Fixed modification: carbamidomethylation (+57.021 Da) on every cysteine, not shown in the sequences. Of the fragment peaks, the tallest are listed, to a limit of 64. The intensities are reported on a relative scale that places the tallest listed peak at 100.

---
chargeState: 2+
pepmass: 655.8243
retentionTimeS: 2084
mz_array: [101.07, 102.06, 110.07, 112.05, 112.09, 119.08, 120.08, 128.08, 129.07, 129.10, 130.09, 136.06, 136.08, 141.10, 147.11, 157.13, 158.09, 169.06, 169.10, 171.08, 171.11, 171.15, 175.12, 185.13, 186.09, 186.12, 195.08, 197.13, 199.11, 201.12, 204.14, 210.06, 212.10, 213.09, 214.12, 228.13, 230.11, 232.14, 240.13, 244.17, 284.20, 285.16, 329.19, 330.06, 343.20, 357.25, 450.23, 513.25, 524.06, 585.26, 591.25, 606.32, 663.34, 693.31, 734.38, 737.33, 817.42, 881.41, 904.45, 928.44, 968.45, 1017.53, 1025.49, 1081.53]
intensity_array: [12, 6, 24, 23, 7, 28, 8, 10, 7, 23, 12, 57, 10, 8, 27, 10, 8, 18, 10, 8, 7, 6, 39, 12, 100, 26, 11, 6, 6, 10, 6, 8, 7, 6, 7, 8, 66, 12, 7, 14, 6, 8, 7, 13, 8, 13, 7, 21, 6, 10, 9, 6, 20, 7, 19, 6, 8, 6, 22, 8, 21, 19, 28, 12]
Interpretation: TQLSM[Oxidation]AGGVTSSR (almost certain)
Modified residues: oxidation on M5
Chemical formula: C51H91N17O21S
Theoretical neutral mass: 1309.6296 Da
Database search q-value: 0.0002
Protein: DUF4476 domain-containing protein (CELE_R148.3, Q8ITY8)
Protein positions: 950-962
Residues the ladder does not order: T1-Q2, G8-V9, T10-S12
Ion assignments: 101.07 imm(Q), 112.09 imm(R-NH3), 158.09 y1-NH3, 175.12 y1, 212.10 b2-H2O, 213.09 b2-NH3, 214.12 int GGV, 230.11 b2, 343.20 b3, 450.23 y4, 606.32 y6, 663.34 y7, 734.38 y8, 817.42 y9-CH4SO, 881.41 y9, 904.45 y10-CH4SO, 968.45 y10, 1017.53 y11-CH4SO, 1081.53 y11
Another precursor seems to contribute: GQVPTLEHDEGK (2+, m/z 655.32): 147.11 y1, 186.09 b2, 204.14 y2, 285.16 b3, 585.26 y5, 928.44 y8, 1025.49 y9

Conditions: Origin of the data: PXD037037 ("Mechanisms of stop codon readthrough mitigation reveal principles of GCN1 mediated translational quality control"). The study's record names Caenorhabditis elegans and Homo sapiens. Digestion protease: trypsin. Mass spectrometer: Q Exactive HF. Fragmentation method: HCD.